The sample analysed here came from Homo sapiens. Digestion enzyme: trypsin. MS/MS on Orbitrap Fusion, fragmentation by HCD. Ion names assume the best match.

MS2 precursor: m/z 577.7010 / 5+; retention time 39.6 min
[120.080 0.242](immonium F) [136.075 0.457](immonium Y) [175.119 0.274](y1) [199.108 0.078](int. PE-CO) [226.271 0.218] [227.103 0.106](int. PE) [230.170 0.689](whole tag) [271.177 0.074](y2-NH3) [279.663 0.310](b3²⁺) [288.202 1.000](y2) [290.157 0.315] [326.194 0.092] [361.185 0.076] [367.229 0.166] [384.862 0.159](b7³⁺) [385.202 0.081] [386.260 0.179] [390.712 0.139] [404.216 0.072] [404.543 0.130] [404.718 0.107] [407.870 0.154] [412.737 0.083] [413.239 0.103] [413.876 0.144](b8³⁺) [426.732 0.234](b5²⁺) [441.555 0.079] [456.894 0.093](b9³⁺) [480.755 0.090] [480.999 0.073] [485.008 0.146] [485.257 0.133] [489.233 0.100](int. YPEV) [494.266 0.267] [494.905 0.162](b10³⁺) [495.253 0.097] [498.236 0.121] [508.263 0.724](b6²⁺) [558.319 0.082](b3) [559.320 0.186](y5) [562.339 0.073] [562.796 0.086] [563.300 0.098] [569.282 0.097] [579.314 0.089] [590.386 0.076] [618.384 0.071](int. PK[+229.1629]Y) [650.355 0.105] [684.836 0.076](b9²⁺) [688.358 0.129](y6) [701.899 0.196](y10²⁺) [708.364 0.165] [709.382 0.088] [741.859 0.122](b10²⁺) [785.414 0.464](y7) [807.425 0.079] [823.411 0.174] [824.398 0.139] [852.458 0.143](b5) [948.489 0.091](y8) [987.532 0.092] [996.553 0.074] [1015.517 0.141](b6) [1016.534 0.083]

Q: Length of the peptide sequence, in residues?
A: 20 residues long.

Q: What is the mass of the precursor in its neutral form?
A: Computed: 2883.469 Da. Method: (m/z − 1.00728) × 5.

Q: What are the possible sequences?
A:
1. [+229.1629]-RGDFFYHSENPK[+229.1629]YPEVGDLR	0.99

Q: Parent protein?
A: Transmembrane protein 43 (TMEM43, Q9BTV4), residues 221 to 240.

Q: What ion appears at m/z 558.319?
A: The signal at m/z 558.319 corresponds to b3, namely the first 3 residues (RGD), charge 1+.

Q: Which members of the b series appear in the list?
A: b3, b5, b6, b7, b8, b9 and b10.